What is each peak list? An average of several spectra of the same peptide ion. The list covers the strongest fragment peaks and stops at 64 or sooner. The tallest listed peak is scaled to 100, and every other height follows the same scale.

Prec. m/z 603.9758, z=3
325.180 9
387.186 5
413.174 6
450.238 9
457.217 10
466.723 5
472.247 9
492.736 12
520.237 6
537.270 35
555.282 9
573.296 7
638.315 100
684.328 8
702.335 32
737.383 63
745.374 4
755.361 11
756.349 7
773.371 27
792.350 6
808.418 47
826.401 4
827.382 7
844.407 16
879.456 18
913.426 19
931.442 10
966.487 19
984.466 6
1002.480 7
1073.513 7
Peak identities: 450.238 -> y3+; 537.270 -> y4+; 638.315 -> y5+; 737.383 -> y6+; 808.418 -> y7+; 879.456 -> y8+; 966.487 -> y9+; 325.180 -> b3+; 472.247 -> b4+; 573.296 -> b5+; 702.335 -> b6+; 773.371 -> b7+; 844.407 -> b8+; 931.442 -> b9+; 1002.480 -> b10+; 1073.513 -> b11+; 555.282 -> b5-H2O+; 684.328 -> b6-H2O+; 755.361 -> b7-H2O+; 756.349 -> b7-NH3+; 826.401 -> b8-H2O+; 827.382 -> b8-NH3+; 913.426 -> b9-H2O+; 984.466 -> b10-H2O+; 745.374 -> a7+
Interpretation: PNLFTEAASAAVTSFQR, probability 99%
Elemental formula: C80H124N22O26 | Calculated mass: 1808.9057 Da | Bonds covered: 12 of 16 | Residues the ladder does not order: P1-L3, F15-R17

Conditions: The sample comes from Zea mays. The peptide ions were fragmented by CID.